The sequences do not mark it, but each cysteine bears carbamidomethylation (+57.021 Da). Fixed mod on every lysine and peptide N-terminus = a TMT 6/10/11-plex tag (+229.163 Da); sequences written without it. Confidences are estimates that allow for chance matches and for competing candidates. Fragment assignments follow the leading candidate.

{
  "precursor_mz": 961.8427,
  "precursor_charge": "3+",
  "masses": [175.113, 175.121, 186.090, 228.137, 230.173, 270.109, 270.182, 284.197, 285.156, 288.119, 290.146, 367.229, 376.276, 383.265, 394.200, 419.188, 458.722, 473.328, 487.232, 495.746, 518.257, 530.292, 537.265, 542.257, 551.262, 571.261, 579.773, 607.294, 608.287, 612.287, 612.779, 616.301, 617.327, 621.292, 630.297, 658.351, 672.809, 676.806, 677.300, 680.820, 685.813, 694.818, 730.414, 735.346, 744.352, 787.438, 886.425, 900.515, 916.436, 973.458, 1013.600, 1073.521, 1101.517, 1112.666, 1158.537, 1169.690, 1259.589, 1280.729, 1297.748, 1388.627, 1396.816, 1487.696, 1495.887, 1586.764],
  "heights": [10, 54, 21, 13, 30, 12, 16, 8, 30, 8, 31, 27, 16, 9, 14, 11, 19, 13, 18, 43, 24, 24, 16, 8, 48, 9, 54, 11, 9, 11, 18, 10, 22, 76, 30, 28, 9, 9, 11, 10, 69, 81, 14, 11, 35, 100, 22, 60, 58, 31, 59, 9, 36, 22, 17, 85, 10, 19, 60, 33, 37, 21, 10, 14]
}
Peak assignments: y1 175.121, internal VQ 228.137, internal GTE-H2O 270.109, internal GVL 270.182, internal LLG 284.197, internal VQG 285.156, internal GTE 288.119, y2 290.146, b1 367.229, internal GVLL 383.265, b4++ 394.200, y3 419.188, b5++ 458.722, b6++ 487.232, y4 518.257, b2 530.292, b7-H2O++ 542.257, b7++ 551.262, b8-NH3++ 571.261, b8++ 579.773, y5 617.327, b9-H2O++ 621.292, b9++ 630.297, b3 658.351, b10-H2O++ 685.813, b10++ 694.818, y6 730.414, b11-H2O++ 735.346, b11++ 744.352, y7 787.438, b14++ 886.425, y8 900.515, b5 916.436, b6 973.458, y9 1013.600, a7 1073.521, b7 1101.517, y10 1112.666, b8 1158.537, y11 1169.690, b9 1259.589, y12-NH3 1280.729, y12 1297.748, b10 1388.627, y13 1396.816, b11 1487.696, y14 1495.887, b12 1586.764
Proposed sequence: HYQEEGQGTEVVQGVLLGLVVEDR
How sure: very high
Formula: C123[13C]4H204N33[15N]O42; Theoretical neutral mass: 2882.4977 Da; Precursor mass error: +3.0 ppm; Cleavages seen: 23 of 23; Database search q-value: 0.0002; Neutral mass: 2882.506 Da

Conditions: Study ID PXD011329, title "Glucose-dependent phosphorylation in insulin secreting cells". The sample comes from Rattus norvegicus. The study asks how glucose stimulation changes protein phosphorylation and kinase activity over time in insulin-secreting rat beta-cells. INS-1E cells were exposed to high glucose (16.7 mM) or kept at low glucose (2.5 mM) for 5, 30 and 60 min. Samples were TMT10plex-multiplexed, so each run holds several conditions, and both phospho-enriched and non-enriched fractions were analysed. For digestion, trypsin was used. Mass spectrometer used: LTQ Orbitrap Elite.